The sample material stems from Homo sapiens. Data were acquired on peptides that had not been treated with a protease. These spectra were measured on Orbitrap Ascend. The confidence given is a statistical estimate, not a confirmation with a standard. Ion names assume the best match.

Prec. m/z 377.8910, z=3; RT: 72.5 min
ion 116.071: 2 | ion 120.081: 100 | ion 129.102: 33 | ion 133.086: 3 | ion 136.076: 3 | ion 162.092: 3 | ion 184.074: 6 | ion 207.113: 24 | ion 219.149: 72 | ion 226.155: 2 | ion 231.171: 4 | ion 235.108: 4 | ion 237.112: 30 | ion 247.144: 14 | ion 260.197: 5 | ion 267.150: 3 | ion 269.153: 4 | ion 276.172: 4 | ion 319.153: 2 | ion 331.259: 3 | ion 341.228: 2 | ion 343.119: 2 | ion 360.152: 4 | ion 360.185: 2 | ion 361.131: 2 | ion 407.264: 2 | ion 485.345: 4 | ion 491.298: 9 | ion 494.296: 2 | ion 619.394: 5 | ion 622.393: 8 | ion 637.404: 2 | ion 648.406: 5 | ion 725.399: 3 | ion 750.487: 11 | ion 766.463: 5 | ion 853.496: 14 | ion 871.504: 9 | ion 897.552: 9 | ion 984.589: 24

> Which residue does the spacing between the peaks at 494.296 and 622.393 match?
Spacing 128.097 -> lysine (K), residue mass 128.095.

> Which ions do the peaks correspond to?
260.20  y2 +KL
407.26  y3 +F
494.30  y4 +S
622.39  y5 +K
750.49  y6 +K
897.55  y7 +F
984.59  y8 +S
235.11  b2 +FS
725.40  b6
207.11  a2
276.17  int. FK
491.30  int. SFKK
120.08  F immonium

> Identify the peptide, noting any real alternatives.
FSFKKSFKL (0.99)

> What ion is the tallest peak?
The ion at m/z 120.081 is F immonium, corresponding to the immonium ion of phenylalanine.